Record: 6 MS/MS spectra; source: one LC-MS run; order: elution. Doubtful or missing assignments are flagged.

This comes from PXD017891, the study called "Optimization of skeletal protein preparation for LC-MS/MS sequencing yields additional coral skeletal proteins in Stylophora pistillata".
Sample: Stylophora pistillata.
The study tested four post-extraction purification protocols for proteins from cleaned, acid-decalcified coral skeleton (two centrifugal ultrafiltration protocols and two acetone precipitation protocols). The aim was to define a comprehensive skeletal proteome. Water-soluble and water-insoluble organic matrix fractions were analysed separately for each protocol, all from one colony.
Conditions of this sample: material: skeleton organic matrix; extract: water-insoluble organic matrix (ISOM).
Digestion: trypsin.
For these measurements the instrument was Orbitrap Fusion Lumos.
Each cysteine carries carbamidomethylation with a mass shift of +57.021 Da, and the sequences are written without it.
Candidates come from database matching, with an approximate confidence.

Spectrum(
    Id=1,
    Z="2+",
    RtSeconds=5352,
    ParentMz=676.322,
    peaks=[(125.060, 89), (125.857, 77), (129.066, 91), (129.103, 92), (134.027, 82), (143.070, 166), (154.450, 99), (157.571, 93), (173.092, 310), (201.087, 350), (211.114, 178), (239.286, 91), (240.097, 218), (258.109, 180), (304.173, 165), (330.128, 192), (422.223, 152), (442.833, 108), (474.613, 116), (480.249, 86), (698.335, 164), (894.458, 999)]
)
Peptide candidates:
  AEEQPVFETSSK (probable, 90%)
Ion assignments:
422.223	y4
698.335	y6
894.458	y8
201.087	b2
330.128	b3
129.103	y1-H2O
173.092	a2
240.097	internal EQ-H2O
258.109	internal EQ

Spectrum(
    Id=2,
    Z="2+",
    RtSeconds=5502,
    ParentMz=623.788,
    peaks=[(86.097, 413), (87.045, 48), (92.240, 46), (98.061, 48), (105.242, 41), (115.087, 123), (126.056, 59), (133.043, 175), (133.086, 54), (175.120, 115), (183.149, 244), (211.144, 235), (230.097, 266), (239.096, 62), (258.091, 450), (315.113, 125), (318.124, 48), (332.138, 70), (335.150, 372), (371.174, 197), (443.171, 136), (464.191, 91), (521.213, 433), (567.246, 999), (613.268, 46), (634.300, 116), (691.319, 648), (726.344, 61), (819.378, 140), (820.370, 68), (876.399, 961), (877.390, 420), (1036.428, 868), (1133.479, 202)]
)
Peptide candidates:
  IPCGQGLGECR (confident, 99%)
Ion assignments:
175.120	y1
335.150	y2
464.191	y3
521.213	y4
634.300	y5
691.319	y6
819.378	y7
876.399	y8
1036.428	y9
1133.479	y10
567.246	y10²⁺
211.144	b2
371.174	b3
318.124	y2-NH3
183.149	a2
230.097	internal PC-CO
258.091	internal PC
315.113	internal PCG
443.171	internal PCGQ
86.097	imm(L/I)
133.043	imm(C(cam))

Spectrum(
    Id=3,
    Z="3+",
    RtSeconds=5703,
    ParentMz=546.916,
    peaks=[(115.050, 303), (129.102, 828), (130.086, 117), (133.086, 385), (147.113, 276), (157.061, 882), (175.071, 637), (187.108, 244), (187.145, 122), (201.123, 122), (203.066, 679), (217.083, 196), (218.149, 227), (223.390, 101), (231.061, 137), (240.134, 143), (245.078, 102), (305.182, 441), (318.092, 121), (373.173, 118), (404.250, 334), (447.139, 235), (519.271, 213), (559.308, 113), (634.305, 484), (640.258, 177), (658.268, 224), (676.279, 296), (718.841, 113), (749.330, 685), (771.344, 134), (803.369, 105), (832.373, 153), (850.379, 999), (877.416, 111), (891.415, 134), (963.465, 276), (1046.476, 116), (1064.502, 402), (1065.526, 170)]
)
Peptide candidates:
  SDDEKTITDDDVSAK (confident, 99%)
Ion assignments:
147.113	y1
218.149	y2
305.182	y3
404.250	y4
634.305	y6
749.330	y7
850.379	y8
963.465	y9
1064.502	y10
718.841	y13²⁺
203.066	b2
318.092	b3
447.139	b4
676.279	b6
129.102	y1-H2O
130.086	y1-NH3
201.123	y2-NH3
832.373	y8-H2O
658.268	b6-H2O
175.071	a2
187.108	internal VS
217.083	internal TD
231.061	internal DD
245.078	internal DE
373.173	internal DEK

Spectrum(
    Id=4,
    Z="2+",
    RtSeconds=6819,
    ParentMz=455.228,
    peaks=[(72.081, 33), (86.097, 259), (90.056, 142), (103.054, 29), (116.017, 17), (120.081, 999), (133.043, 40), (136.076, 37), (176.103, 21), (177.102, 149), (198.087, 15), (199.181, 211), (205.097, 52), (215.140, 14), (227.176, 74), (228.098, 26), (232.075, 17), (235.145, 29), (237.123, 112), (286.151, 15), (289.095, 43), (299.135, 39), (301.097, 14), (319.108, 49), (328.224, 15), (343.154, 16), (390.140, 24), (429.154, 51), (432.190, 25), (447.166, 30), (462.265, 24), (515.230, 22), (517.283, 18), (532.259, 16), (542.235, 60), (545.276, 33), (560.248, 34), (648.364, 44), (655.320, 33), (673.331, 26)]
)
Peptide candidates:
  LITGCAGFA (confident, 98%)
Ion assignments:
90.056	y1
237.123	y2
227.176	b2
328.224	b3
545.276	b5
673.331	b7
655.320	b7-H2O
199.181	a2
517.283	a5
177.102	internal GF-CO
205.097	internal GF
215.140	internal IT
232.075	internal CA
289.095	internal GCA
301.097	internal TGC-H2O
319.108	internal TGC
432.190	internal ITGC
86.097	imm(L/I)
120.081	imm(F)
133.043	imm(C(cam))

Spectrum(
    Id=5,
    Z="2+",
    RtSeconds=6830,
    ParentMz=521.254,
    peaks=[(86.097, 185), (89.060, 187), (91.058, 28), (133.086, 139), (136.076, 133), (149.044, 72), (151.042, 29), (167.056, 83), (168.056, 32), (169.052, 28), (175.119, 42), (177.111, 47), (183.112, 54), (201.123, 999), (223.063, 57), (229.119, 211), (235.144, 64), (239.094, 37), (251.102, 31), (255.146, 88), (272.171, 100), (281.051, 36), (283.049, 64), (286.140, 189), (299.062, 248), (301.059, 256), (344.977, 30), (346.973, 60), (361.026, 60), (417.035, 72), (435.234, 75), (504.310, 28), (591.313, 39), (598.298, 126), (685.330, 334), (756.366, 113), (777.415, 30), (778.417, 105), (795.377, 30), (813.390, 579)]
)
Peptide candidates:
  DLGASYYPR (confident, 99%)
Ion assignments:
175.119	y1
272.171	y2
435.234	y3
598.298	y4
685.330	y5
756.366	y6
813.390	y7
229.119	b2
286.140	b3
255.146	y2-NH3
795.377	y7-H2O
201.123	a2
251.102	internal SY
86.097	imm(L/I)
136.076	imm(Y)

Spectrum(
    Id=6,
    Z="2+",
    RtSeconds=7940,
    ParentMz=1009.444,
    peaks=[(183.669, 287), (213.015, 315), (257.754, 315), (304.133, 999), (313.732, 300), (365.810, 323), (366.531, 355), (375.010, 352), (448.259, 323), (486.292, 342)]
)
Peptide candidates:
  GVM[Oxidation]IDGDEYTTM[Oxidation]PQGFPK (possible, 60%)
Ion assignments:
448.259	y4
304.133	b3